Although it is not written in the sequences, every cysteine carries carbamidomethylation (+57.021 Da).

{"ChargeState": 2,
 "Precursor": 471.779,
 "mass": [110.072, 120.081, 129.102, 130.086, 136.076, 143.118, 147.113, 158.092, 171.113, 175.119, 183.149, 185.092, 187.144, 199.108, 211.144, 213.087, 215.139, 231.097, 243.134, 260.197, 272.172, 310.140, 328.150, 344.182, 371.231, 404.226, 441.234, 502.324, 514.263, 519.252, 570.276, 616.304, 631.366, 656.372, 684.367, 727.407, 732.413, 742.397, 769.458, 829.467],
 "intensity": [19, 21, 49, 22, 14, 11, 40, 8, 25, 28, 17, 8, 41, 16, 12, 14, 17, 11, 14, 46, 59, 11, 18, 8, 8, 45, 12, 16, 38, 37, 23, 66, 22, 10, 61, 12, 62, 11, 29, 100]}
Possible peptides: {"IPTELELK": "99%"}
Peak identities:
* 829.47 = y7
* 732.41 = y6
* 129.10 = y1-H2O
* 260.20 = y2
* 147.11 = y1
* 570.28 = int(PTELE)
* 130.09 = y1-NH3
* 631.37 = y5
* 328.15 = int(PTE)
* 183.15 = a2
* 502.32 = y4
* 211.14 = b2
* 441.23 = b4
* 310.14 = int(PTE-H2O)
* 344.18 = int(TEL)
* 371.23 = y3-H2O

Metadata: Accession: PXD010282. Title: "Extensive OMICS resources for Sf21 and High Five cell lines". The study covers Spodoptera frugiperda and Trichoplusia ni. Sample conditions: strain: Sf21; material: cells; extract: tryptic peptides, high pH reversed-phase prefractionated; method: MaxQuant Andromeda peak list, HCD FTMS. Proteins were subjected to digestion with trypsin. Multiply charged fragments may be listed at their singly charged m/z, since the data were charge-deconvoluted.